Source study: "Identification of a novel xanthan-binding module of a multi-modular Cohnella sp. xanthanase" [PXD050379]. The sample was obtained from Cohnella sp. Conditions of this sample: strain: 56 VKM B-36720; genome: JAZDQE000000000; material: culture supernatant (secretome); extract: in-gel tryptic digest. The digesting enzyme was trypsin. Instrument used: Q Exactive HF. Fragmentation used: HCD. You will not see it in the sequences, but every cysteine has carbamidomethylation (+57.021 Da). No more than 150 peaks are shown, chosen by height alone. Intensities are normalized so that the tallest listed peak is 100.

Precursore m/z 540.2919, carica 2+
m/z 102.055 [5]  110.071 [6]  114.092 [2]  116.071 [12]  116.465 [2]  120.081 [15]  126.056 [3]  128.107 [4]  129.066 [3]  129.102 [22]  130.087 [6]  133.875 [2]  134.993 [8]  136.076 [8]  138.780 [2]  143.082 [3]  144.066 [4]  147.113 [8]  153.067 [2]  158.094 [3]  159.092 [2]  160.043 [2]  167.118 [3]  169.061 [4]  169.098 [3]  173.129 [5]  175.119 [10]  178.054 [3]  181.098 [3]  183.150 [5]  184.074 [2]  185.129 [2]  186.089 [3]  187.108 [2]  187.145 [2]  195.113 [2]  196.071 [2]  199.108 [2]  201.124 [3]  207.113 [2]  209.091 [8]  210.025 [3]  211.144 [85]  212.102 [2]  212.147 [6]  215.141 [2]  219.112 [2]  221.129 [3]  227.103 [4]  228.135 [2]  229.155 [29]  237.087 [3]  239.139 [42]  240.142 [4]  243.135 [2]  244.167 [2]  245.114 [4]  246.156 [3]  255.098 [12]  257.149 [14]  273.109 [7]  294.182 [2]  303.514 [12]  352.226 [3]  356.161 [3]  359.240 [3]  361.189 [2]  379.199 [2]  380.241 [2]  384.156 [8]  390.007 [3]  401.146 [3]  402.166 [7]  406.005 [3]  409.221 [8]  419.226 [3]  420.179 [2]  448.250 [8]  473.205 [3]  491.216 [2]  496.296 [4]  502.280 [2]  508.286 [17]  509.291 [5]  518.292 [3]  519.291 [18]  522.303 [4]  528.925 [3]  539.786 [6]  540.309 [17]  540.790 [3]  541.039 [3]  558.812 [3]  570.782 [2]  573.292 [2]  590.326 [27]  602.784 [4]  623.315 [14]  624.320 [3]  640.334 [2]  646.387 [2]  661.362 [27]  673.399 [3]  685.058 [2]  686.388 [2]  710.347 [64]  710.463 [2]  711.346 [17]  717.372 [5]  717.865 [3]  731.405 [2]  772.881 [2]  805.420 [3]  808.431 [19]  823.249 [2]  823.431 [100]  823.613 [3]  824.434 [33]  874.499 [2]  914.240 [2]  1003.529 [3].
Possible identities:
1) (ac)-TIISDVYAR | almost certain
Modified residues: acetylation on the N-terminus | Chemical formula: C48H78N12O16 | Precursor error: +3.1 ppm | Observed mass: 1078.569 Da
Peak assignments: 116.071: a1; 136.076: imm Y; 144.066: b1; 158.094: y1-NH3; 173.129: int IS-CO; 175.119: y1; 201.124: int IS; 229.155: a2; 239.139: b2-H2O; 240.142: b2-H2O M+1; 246.156: y2; 257.149: b2; 352.226: b3-H2O; 409.221: y3; 508.286: y4; 509.291: y4 M+1; 623.315: y5; 624.320: y5 M+1; 710.347: y6; 711.346: y6 M+1; 805.420: y7-H2O; 823.431: y7; 824.434: y7 M+1